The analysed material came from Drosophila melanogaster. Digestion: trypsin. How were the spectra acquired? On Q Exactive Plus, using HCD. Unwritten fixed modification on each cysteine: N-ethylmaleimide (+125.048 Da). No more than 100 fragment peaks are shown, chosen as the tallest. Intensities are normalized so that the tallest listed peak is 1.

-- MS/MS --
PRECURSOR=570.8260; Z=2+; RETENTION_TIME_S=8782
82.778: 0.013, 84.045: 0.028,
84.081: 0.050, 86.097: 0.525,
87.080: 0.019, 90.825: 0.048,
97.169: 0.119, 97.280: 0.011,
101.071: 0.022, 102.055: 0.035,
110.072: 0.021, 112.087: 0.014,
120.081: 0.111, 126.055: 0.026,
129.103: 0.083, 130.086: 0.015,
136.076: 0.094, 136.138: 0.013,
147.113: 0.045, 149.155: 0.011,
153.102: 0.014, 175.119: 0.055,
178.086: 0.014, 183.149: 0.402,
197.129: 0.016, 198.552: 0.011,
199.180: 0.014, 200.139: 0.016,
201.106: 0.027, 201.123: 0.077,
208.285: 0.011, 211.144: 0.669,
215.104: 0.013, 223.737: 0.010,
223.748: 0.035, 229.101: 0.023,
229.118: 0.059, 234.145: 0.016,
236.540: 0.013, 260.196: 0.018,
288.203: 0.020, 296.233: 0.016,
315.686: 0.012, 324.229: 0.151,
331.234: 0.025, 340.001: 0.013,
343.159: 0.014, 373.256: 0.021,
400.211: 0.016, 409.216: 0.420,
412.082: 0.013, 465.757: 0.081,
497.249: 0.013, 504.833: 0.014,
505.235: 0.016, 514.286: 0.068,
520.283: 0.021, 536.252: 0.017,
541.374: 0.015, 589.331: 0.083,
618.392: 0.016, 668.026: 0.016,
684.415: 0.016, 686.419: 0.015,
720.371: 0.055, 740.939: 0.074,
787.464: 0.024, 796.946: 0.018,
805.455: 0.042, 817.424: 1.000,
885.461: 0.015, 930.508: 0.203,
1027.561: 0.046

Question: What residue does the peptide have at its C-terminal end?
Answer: Arginine, i.e. R.

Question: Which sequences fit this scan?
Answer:
#1 LPLPMSEVVR | 99%

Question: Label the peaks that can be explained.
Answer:
* 817.42 = y7
* 211.14 = b2
* 86.10 = immonium L/I
* 409.22 = y7^2
* 183.15 = a2
* 930.51 = y8
* 324.23 = b3
* 589.33 = y5
* 465.76 = y8^2
* 201.12 = internal EV-CO
* 514.29 = y9^2
* 229.12 = internal EV
* 720.37 = y6
* 175.12 = y1
* 1027.56 = y9
* 102.06 = immonium E
* 84.05 = immonium E-H2O
* 201.11 = internal PM-CO
* 229.10 = internal PM
* 373.26 = y3
* 400.21 = y7-H2O^2
* 296.23 = a3
* 112.09 = immonium R-NH3

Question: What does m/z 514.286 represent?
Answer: m/z 514.286 is identified as y9^2, representing the last 9 residues (PLPMSEVVR), charge 2+.

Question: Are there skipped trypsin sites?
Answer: None were missed.

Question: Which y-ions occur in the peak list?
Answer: y1, y3, y5, y6, y7, y8 and y9.

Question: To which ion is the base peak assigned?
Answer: Assignment for m/z 817.424: y7, i.e. the last 7 residues (PMSEVVR), charge 1+.